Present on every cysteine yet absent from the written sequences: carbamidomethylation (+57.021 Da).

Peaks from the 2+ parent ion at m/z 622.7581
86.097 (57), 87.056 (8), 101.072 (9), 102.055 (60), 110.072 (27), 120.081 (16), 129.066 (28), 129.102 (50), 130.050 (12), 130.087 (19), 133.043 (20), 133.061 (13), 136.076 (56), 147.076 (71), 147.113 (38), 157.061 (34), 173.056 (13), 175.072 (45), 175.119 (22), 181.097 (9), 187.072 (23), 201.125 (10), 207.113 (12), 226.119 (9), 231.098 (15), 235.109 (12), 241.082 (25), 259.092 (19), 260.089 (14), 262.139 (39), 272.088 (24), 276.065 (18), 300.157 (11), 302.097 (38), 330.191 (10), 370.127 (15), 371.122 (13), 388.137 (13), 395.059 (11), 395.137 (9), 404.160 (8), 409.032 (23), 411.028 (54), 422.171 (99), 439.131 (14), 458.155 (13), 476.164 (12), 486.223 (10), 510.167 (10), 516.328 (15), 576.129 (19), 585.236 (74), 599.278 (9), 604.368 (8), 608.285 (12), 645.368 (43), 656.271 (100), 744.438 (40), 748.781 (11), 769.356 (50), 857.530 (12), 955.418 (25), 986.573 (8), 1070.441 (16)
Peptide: SSDGEIAYCDK
Match probability: 0.99
Could also be: none found
Modified residues: only the fixed ones; Formula: C50H77N13O22S; Calculated mass: 1243.5027 Da; Share of listed intensity explained: 66%; Bonds covered: 8 of 10; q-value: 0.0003; Organism: Plasmodium falciparum; Neutral mass: 1243.502 Da; Stretches of unproven order: G4-E5
Fragment matches:
147.113  y1
262.139  y2
422.171  y3
585.236  y4
656.271  y5
769.356  y6
955.418  y8
1070.441  y9
175.072  b2
476.164  b5
129.102  y1-H2O
130.087  y1-NH3
404.160  y3-H2O
157.061  b2-H2O
272.088  b3-H2O
458.155  b5-H2O
147.076  a2
173.056  int(DG)
187.072  int(GE)
207.113  int(AY-CO)
235.109  int(AY)
260.089  int(SDG)
276.065  int(CD)
300.157  int(GEI)
302.097  int(DGE)
395.137  int(AYC)
439.131  int(YCD)
510.167  int(AYCD)
86.097  immonium L/I
102.055  immonium E
133.043  immonium C(cam)
136.076  immonium Y

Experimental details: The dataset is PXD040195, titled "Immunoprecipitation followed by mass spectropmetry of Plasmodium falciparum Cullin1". The biological source of the sample is Plasmodium falciparum 3D7. Recorded for this sample: material: parasite lysate (asexual erythrocytic stages); genotype: GFP-expressing control; treatment: GFP-Trap immunoprecipitation; time: asynchronous culture; medium: RPMI 1640-albumax with human erythrocytes; extract: GFP-Trap eluate, in-gel tryptic digest. Protease used: trypsin. Spectra from Q Exactive HF, fragmentation method HCD.